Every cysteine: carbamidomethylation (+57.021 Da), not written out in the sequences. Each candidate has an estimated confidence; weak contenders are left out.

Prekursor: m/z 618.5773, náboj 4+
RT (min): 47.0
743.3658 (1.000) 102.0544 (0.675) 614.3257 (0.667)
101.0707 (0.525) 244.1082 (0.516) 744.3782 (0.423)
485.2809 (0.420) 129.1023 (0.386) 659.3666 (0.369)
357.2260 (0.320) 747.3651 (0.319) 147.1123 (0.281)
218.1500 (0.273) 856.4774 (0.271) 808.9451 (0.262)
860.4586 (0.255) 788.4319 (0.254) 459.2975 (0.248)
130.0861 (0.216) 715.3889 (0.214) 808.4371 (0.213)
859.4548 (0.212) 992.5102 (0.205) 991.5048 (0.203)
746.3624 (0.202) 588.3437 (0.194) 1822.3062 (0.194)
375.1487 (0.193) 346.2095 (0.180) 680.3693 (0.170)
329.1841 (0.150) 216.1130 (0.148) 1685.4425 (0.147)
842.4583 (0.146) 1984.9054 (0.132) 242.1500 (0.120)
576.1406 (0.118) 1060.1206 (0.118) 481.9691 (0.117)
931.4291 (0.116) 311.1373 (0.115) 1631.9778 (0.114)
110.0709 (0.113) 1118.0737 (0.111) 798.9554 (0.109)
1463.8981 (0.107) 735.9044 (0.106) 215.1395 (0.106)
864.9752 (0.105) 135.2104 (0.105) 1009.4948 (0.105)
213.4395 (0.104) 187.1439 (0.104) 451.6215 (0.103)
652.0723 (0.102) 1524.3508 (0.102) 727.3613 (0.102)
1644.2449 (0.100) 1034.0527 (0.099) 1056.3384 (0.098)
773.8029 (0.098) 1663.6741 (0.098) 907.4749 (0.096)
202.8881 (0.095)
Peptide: RSIQEELQQLRQSSEAEIQAK (prob. 99%)
PTMs: none
Elemental formula: C102H175N33O38
Theoretical neutral mass: 2470.2776 Da
Precursor error: +1.0 ppm
Protein: Plectin (PLEC, Q15149)
Protein's organism: Homo sapiens
Order not fixed by the main ion series: R1-I3, L10-S14
Peak identities:
m/z 743.3658: b6
m/z 102.0544: imm(E)
m/z 614.3257: b5
m/z 101.0707: imm(Q)
m/z 485.2809: b4
m/z 129.1023: y1-H2O
m/z 659.3666: y6
m/z 357.2260: b3
m/z 147.1123: y1
m/z 218.1500: y2
m/z 808.9451: y14++ iso1
m/z 459.2975: y4
m/z 130.0861: y1-NH3
m/z 808.4371: y14++
m/z 588.3437: y5
m/z 346.2095: y3
m/z 680.3693: y12++
m/z 329.1841: y3-NH3
m/z 842.4583: b14++
m/z 864.9752: y15++

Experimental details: The sample derives from Homo sapiens. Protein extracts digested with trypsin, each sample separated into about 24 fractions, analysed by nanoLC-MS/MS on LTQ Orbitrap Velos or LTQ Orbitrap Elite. Proteolysis: trypsin. Acquired with HCD fragmentation.